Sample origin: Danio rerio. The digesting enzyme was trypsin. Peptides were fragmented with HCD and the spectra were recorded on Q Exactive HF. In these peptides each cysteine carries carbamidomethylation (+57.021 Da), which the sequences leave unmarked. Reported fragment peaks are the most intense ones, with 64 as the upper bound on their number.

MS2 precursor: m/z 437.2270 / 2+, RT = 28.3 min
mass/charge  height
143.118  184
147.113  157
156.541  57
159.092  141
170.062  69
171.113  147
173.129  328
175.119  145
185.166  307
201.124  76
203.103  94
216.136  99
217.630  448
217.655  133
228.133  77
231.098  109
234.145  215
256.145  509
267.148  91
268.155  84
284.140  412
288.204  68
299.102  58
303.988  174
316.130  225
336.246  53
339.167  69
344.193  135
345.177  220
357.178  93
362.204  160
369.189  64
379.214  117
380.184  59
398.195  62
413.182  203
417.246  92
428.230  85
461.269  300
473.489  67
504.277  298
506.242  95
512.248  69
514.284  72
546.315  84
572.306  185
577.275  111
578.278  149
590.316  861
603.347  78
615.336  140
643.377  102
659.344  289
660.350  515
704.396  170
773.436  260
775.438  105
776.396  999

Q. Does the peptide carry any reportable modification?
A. No reportable modification.

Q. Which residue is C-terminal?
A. K, that is, lysine.

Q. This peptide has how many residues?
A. The peptide has 7 residues.

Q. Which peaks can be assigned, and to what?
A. 147.11 y1, 234.15 y2, 362.20 y3, 461.27 y4, 590.32 y5, 776.40 y6, 284.14 b2, 413.18 b3, 512.25 b4, 216.14 y2-H2O, 344.19 y3-H2O, 345.18 y3-NH3, 572.31 y5-H2O, 380.18 y6-NH3++, 256.15 a2, 228.13 int(VQ), 316.13 int(WE), 339.17 int(EVQ-H2O), 357.18 int(EVQ), 159.09 W immonium

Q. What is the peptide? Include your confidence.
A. PWEVQSK, near certain

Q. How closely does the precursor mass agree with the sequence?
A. Using the theoretical m/z of 437.2269, one obtains an error of +0.3 ppm.